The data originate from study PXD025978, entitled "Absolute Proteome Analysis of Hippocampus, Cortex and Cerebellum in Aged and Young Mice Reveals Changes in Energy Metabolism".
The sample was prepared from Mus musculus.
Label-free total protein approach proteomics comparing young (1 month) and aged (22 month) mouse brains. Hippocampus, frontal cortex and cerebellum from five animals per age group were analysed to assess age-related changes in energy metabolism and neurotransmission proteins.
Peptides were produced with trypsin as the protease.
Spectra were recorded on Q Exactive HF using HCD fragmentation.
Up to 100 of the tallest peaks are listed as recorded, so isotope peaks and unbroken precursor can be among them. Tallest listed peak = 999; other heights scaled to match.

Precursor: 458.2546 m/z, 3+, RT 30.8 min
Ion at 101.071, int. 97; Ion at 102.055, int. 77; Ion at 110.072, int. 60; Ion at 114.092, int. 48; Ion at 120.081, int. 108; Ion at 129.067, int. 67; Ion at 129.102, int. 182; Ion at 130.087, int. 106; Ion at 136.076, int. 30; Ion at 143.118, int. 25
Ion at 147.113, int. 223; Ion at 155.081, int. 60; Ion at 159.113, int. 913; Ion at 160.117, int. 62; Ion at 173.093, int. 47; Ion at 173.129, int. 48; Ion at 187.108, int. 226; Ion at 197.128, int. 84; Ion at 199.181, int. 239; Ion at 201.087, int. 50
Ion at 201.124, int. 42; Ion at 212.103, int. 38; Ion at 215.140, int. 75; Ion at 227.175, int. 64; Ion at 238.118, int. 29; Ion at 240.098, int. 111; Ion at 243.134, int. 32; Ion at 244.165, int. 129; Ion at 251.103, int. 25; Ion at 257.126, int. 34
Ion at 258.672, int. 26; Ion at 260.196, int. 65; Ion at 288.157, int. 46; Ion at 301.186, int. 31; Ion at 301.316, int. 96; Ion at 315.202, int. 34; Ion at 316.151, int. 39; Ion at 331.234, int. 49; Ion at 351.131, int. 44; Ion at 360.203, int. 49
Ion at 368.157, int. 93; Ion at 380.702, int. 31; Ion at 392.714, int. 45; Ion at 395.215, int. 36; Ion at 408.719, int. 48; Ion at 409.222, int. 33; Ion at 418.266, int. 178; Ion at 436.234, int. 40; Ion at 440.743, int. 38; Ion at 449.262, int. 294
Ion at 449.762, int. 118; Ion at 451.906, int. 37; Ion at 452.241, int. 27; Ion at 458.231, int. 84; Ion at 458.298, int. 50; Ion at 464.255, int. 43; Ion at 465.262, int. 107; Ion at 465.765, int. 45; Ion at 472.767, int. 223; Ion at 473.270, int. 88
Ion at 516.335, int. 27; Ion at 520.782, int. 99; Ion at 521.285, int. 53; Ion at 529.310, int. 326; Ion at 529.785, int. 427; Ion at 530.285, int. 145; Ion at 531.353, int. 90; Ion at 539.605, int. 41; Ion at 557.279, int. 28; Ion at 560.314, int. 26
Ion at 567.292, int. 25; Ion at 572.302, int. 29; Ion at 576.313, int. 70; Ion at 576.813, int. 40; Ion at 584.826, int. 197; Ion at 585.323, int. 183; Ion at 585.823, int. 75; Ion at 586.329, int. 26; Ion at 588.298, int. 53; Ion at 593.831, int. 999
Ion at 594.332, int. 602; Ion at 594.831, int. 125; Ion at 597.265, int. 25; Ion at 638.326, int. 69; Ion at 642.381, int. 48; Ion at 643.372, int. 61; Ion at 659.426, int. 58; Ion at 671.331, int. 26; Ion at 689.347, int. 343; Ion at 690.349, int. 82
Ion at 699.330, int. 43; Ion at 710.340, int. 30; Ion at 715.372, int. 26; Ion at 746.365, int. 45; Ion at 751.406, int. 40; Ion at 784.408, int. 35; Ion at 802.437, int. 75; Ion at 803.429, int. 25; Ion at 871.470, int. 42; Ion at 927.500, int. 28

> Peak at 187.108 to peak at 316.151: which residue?
A difference of 129.043 is observed; it matches glutamate (E), residue mass 129.043.

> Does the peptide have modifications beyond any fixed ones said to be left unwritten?
No, none to report.

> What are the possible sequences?
- SVELGLEERRGK 99%

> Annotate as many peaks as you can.
102.06 -> imm(E); 129.10 -> y1-H2O+; 130.09 -> y1-NH3+; 147.11 -> y1+; 159.11 -> a2+; 160.12 -> a2+ M+1; 187.11 -> b2+; 215.14 -> int. EL-CO; 243.13 -> int. EL; 258.67 -> y4++; 288.16 -> a3+; 316.15 -> b3+; 464.26 -> y8-NH3++; 472.77 -> y8++; 473.27 -> y8++ M+1; 516.34 -> y4+; 529.31 -> y9++; 576.31 -> b10-H2O++; 576.81 -> b10-H2O++ M+1; 584.83 -> y10-H2O++; 585.32 -> y10-H2O++ M+1; 585.82 -> y10-H2O++ M+2; 586.33 -> y10-H2O++ M+3; 593.83 -> y10++; 594.33 -> y10++ M+1; 594.83 -> y10++ M+2; 927.50 -> y8-NH3+